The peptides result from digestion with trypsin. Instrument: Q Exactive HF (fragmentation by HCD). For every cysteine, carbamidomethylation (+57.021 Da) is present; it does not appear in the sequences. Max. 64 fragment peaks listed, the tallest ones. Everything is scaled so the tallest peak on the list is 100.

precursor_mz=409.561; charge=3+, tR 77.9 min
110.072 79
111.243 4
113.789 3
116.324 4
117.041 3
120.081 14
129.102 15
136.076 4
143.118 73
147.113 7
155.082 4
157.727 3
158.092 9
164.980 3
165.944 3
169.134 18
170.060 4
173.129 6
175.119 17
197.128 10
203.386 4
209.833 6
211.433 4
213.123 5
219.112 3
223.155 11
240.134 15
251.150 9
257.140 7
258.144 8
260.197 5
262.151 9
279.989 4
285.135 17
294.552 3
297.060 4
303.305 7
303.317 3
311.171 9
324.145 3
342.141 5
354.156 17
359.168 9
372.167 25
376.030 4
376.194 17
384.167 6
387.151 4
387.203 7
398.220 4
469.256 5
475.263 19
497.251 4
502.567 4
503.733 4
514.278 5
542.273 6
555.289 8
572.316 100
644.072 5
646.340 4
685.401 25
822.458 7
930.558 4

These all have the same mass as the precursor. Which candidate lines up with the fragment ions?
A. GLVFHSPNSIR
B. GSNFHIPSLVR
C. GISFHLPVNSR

Which one? C, GISFHLPVNSR. Compare the matched b and y ions: 1 for A, 1 for B and 9 for C.

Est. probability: 99%
Assigned peaks: {"y1": 175.12, "y2": 262.15, "y3": 376.19, "y4": 475.26, "y5": 572.32, "y6": 685.40, "y7": 822.46, "b3": 258.14, "b5": 542.27, "y1-17": 158.09, "y3-17": 359.17, "y5-17": 555.29, "b3-18": 240.13, "b4-18": 387.20, "a2": 143.12, "a5": 514.28, "PV-28 internal": 169.13, "PV internal": 197.13, "HL-28 internal": 223.16, "HL internal": 251.15, "FH-28 internal": 257.14, "FH internal": 285.14, "PVN internal": 311.17, "SFH-18 internal": 354.16, "SFH internal": 372.17, "FHL internal": 398.22, "imm. H": 110.07, "imm. F": 120.08}